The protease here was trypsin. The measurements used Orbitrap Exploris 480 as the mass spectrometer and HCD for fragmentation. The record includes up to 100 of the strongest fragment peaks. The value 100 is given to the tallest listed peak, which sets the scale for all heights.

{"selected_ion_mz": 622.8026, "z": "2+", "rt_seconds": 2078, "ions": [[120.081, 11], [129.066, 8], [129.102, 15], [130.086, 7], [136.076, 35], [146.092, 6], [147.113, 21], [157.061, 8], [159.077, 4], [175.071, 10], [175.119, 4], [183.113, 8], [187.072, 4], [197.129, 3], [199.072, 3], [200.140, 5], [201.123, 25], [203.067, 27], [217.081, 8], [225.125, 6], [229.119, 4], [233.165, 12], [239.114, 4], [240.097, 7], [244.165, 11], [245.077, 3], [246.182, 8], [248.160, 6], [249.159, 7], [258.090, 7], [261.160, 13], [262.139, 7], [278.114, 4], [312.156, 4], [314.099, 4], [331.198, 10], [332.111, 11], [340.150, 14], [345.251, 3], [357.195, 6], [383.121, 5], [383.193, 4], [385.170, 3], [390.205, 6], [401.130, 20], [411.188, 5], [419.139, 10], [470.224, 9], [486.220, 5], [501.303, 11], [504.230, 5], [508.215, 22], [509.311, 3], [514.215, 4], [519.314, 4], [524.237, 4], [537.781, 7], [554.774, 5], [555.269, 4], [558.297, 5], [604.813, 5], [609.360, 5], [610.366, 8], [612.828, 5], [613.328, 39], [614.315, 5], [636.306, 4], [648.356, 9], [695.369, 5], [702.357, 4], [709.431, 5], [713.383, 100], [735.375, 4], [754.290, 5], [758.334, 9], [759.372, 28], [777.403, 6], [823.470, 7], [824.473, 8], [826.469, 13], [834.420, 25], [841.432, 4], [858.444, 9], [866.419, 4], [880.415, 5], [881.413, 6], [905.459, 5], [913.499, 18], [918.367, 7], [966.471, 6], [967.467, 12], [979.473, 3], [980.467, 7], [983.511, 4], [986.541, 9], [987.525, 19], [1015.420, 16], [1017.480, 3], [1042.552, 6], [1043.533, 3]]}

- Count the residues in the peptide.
  Number of residues: 12.

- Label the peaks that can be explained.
  - y1 +K, 147.11
- y2 +P, 244.17
- y3 +S, 331.20
- y5 +GL, 501.30
- y7 +PD, 713.38
- y7++, 357.20
- y8 +L, 826.47
- y9 +S, 913.50
- b2 +SD, 203.07
- b3 +E, 332.11
- b4 +S, 419.14
- y1-H2O, 129.10
- y1-NH3, 130.09
- y7-H2O, 695.37
- b3-H2O, 314.10
- b4-H2O, 401.13
- b5-H2O, 514.22
- a2, 175.07
- int(LPDG), 383.19
- int(PDGLS), 470.22

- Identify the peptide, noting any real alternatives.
  SDESLPDGLSPK (high)

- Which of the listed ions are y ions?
  y1, y2, y3, y5, y7, y8 and y9.

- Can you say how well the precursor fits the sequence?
  With a calculated m/z of 622.8039, the error comes to -2.1 ppm.

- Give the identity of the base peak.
  The peak at m/z 713.383 is the ion y7, which here means the last 7 residues (PDGLSPK), charge 1+.

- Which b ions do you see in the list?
  b2, b3 and b4.